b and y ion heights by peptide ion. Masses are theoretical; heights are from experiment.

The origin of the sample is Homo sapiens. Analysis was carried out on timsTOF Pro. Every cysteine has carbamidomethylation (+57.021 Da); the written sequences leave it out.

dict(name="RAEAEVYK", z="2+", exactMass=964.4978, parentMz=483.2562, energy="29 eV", masses=[819.40, 656.34, 557.27, 538.29, 428.23, 409.24, 310.18], heights=[67, 46, 100, 32, 98, 53, 40], annotation=["b7", "b6", "b5", "y4", "b4", "y3", "y2"])

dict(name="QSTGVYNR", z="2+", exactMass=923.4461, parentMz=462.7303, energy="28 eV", masses=[796.39, 709.36, 608.32, 551.29, 452.23], heights=[30, 56, 41, 100, 93], annotation=["y7", "y6", "y5", "y4", "y3"])

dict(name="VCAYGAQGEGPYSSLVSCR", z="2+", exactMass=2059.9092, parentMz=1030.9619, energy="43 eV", masses=[1567.72, 1540.67, 1439.66, 1311.60, 1253.53, 1125.54, 1068.51, 993.41, 936.39, 808.40, 750.32, 721.37, 634.33, 622.27, 551.23, 521.25, 422.18, 335.15], heights=[15, 8, 52, 60, 26, 100, 37, 7, 67, 60, 52, 22, 91, 17, 35, 43, 64, 70], annotation=["y15", "b15", "y13", "y12", "b12", "y10", "y9", "b10", "b9", "y7", "b7", "y6", "y5", "b6", "b5", "y4", "y3", "y2"])

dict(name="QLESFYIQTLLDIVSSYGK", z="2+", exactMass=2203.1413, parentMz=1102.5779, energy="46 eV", masses=[1323.72, 1110.55, 1009.50, 881.44, 868.44, 753.41, 640.33, 541.26], heights=[34, 75, 34, 62, 59, 58, 26, 100], annotation=["y12", "b9", "b8", "b7", "y8", "y7", "y6", "y5"])

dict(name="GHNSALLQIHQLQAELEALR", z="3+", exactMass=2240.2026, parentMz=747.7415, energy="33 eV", masses=[1170.65, 1042.59, 1024.07, 967.05, 934.51, 929.51, 923.53, 831.47, 821.43, 801.45, 730.41, 720.89, 654.36, 601.37, 600.32, 585.83, 488.28, 467.20], heights=[24, 51, 48, 55, 52, 39, 47, 55, 60, 27, 51, 64, 45, 32, 100, 34, 59, 37], annotation=["y10", "y9", "y18^2", "y17^2", "b9", "y8", "y16^2", "y14^2", "b8", "y7", "y6", "b13^2", "y11^2", "y5", "b11^2", "y10^2", "y4", "b5"])

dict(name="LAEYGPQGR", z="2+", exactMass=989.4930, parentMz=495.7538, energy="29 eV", masses=[877.42, 806.38, 677.34, 514.27, 477.23, 457.25, 360.20, 314.17, 232.14], heights=[74, 100, 94, 93, 7, 30, 14, 12, 7], annotation=["y8", "y7", "y6", "y5", "b4", "y4", "y3", "b3", "y2"])

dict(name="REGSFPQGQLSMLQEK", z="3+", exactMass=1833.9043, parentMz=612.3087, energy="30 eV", masses=[1033.53, 859.41, 848.45, 802.38, 780.39, 735.37, 648.34, 577.27, 430.20], heights=[73, 81, 56, 76, 60, 67, 78, 100, 92], annotation=["y9", "b8", "y7", "b7", "b14^2", "y6", "y5", "b5", "b4"])

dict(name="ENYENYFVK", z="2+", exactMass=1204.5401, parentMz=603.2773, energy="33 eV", masses=[1076.50, 962.46, 799.40, 670.36, 556.31, 536.20, 407.16, 393.25, 246.18], heights=[41, 66, 51, 72, 37, 42, 64, 41, 100], annotation=["y8", "y7", "y6", "y5", "y4", "b4", "b3", "y3", "y2"])

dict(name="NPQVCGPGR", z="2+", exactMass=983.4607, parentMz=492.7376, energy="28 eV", masses=[773.37, 656.28, 645.31, 599.26, 546.25, 439.23, 386.21, 340.16], heights=[76, 36, 100, 29, 96, 26, 71, 35], annotation=["y7", "b6", "y6", "b5", "y5", "b4", "y4", "b3"])

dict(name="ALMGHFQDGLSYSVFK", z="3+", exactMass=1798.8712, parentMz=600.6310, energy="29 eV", masses=[1290.64, 1015.51, 957.42, 900.40, 864.92, 843.46, 808.38, 785.38, 742.86, 730.38, 714.35, 657.32, 510.25, 480.28], heights=[16, 83, 40, 65, 100, 33, 64, 73, 87, 68, 54, 68, 64, 64], annotation=["y11", "y9", "b9", "b8", "y15^2", "y7", "y14^2", "b7", "y13^2", "y6", "y12^2", "b6", "b5", "y4"])

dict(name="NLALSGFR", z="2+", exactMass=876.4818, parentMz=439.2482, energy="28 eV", masses=[763.45, 650.36, 579.32, 466.24, 379.21, 299.17, 228.13], heights=[13, 100, 18, 30, 8, 10, 14], annotation=["y7", "y6", "y5", "y4", "y3", "b3", "b2"])

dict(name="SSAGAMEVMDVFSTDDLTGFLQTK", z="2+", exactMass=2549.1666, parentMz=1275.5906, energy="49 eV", masses=[1238.63, 1137.58, 1078.45, 794.44, 733.32, 636.37, 634.25, 505.21, 376.22], heights=[56, 37, 50, 100, 53, 73, 74, 89, 75], annotation=["y11", "y10", "b11", "y7", "b8", "y5", "b7", "b6", "y3"])

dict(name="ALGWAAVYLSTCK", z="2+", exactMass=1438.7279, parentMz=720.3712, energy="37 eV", masses=[1255.61, 1012.51, 941.48, 771.37, 669.37, 570.30, 499.27, 495.22], heights=[36, 56, 43, 20, 37, 100, 33, 54], annotation=["y11", "y9", "y8", "y6", "b7", "b6", "b5", "y4"])

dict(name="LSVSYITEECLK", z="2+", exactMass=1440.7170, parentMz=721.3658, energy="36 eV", masses=[1142.54, 1055.51, 1022.50, 892.44, 779.36, 678.31, 549.27], heights=[67, 76, 87, 76, 100, 61, 89], annotation=["y9", "y8", "b9", "y7", "y6", "y5", "y4"])